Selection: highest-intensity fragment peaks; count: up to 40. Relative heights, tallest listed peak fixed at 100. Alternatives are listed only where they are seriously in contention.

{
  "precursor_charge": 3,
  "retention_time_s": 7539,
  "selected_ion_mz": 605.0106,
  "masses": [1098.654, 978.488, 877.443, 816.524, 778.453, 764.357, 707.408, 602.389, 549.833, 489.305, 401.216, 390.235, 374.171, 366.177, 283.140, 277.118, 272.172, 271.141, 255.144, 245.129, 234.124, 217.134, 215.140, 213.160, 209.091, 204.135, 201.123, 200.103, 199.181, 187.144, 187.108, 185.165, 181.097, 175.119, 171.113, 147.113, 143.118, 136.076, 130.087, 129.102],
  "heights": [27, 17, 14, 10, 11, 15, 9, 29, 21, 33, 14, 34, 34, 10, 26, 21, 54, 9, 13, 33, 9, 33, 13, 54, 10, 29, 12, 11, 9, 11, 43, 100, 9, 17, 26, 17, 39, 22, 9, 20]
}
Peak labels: 147.113 y1+ +K; 204.135 y2+ +G; 390.235 y3+ +K(+58.01); 489.305 y4+ +V; 602.389 y5+ +I; 816.524 y7+ +TL; 1098.654 y10+ +PGQ; 549.833 y10++; 213.160 b2+ +LV; 129.102 y1-H2O+; 130.087 y1-NH3+; 187.108 y2-NH3+; 185.165 a2+; 187.144 int. TL-CO; 215.140 int. TL; 217.134 int. PF-CO; 245.129 int. PF; 277.118 int. FE; 283.140 int. PGQ; 374.171 int. EPF
ID: LVEPFEPGQTLIVK(+58.01)GK [likely]

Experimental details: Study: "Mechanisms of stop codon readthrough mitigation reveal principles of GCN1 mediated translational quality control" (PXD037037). Organisms in this study: Caenorhabditis elegans and Homo sapiens. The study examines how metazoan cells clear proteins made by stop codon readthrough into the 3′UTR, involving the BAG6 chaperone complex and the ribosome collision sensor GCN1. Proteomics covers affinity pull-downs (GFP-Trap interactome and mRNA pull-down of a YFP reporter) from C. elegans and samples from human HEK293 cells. For digestion, trypsin was used. These are HCD spectra acquired on Q Exactive HF.